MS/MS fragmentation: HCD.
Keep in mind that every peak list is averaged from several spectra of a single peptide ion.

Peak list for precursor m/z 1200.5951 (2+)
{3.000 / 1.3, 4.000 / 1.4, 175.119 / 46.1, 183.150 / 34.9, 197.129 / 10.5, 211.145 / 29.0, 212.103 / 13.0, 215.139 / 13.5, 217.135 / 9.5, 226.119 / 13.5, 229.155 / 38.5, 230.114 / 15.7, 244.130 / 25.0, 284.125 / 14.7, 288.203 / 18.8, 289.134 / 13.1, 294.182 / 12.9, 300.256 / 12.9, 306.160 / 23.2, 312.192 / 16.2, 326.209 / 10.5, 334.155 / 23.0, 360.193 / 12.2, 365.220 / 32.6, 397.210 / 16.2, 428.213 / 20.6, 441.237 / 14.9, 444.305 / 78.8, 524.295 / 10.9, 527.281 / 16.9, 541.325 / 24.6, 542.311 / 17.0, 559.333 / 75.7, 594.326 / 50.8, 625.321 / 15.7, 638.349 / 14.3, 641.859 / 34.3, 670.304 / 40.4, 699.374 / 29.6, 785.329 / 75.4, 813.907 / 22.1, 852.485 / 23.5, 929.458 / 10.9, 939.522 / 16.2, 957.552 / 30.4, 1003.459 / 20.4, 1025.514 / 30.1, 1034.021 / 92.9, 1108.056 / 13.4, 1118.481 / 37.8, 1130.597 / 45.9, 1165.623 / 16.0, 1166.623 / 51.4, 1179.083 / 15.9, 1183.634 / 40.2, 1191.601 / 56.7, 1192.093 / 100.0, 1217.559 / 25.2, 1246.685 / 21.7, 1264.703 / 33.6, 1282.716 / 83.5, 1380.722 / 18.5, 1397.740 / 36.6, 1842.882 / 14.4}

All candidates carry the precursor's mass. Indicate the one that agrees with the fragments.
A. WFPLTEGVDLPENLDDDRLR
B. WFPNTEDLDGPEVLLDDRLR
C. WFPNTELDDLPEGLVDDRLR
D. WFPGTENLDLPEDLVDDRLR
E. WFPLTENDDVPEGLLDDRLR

E (WFPLTENDDVPEGLLDDRLR). The counts of b and y ions that match are 7 for A, 12 for B, 12 for C, 7 for D and 16 for E.

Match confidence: near certain, 99%
Ions assigned: 175.119 (y1), 183.150 (int(PL-CO)), 197.129 (int(VP)), 211.145 (int(PL)), 215.139 (int(LT)), 284.125 (int(PEG)), 288.203 (y2), 294.182 (int(PLT-H2O)), 306.160 (a2), 312.192 (int(PLT)), 334.155 (b2), 397.210 (int(PEGL)), 441.237 (int(PLTE)), 444.305 (y3), 541.325 (y4-H2O), 542.311 (y4-NH3), 559.333 (y4), 625.321 (int(PEGLLD)), 641.859 (y11++), 670.304 (int(PLTEND)), 699.374 (y12++), 813.907 (y14++), 957.552 (y8), 1003.459 (b8), 1025.514 (y18-NH3++), 1034.021 (y18++), 1118.481 (b9), 1165.623 (y10-H2O), 1166.623 (y10-NH3), 1183.634 (y10), 1191.601 (parent-H2O++), 1192.093 (parent-NH3++), 1217.559 (b10), 1264.703 (y11-H2O), 1282.716 (y11), 1380.722 (y12-NH3), 1397.740 (y12)